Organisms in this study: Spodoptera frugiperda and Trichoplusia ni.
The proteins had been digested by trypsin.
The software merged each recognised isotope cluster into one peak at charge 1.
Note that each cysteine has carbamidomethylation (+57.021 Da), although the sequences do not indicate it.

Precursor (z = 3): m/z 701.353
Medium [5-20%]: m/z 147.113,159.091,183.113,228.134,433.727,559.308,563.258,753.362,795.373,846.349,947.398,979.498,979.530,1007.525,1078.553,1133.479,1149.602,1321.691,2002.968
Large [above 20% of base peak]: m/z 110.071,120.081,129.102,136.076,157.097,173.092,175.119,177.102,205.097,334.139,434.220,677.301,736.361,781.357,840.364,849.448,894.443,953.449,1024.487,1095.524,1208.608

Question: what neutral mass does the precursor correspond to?
A neutral mass of 2101.037 Da follows from (m/z − 1.00728) × 3.

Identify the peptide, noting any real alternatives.
VGAQSSNHLIAAIYNEQMR (99%)

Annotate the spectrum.
| m/z | ion |
|---|---|
| 110.071 | Imm-H |
| 129.102 | a2 |
| 136.076 | Imm-Y |
| 157.097 | b2 |
| 175.119 | y1 |
| 228.134 | b3 |
| 434.220 | y3 |
| 563.258 | y4 |
| 677.301 | y5 |
| 753.362 | a8 |
| 781.357 | b8 |
| 840.364 | y6 |
| 894.443 | b9 |
| 953.449 | y7 |
| 979.530 | a10 |
| 1007.525 | b10 |
| 1024.487 | y8 |
| 1078.553 | b11 |
| 1095.524 | y9 |
| 1149.602 | b12 |
| 1208.608 | y10 |
| 1321.691 | y11 |
| 2002.968 | y18 |